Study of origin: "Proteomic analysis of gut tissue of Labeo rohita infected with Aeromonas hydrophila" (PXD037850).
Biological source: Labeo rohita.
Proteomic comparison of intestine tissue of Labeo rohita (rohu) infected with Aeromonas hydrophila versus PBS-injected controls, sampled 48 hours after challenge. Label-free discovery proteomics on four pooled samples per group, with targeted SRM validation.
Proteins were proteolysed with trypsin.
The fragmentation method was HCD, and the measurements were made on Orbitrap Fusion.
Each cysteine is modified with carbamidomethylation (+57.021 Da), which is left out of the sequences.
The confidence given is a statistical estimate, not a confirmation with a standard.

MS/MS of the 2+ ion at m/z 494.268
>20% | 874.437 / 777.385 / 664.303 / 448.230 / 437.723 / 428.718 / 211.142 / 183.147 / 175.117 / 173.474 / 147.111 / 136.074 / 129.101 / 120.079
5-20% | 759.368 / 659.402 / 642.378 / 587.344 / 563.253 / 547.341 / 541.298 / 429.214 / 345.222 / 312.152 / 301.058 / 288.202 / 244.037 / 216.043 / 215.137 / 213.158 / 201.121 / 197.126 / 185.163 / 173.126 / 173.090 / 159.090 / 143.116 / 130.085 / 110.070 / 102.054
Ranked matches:
- IPLTDICR	near certain, 99%
Formula: C42H74N12O13S
Intensity explained: 56%
Bond coverage: 6 of 7
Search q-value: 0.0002
Residues whose order the peaks leave open: I6-C7
Fragment annotation: y1 (175.117); a2 (183.147); int(LT-H2O) (197.126); b2 (211.142); int(LT) (215.137); y7-H2O^2 (428.718); y7^2 (437.723); y3 (448.230); y4 (563.253); y5 (664.303); y6-H2O (759.368); y6 (777.385); y7 (874.437)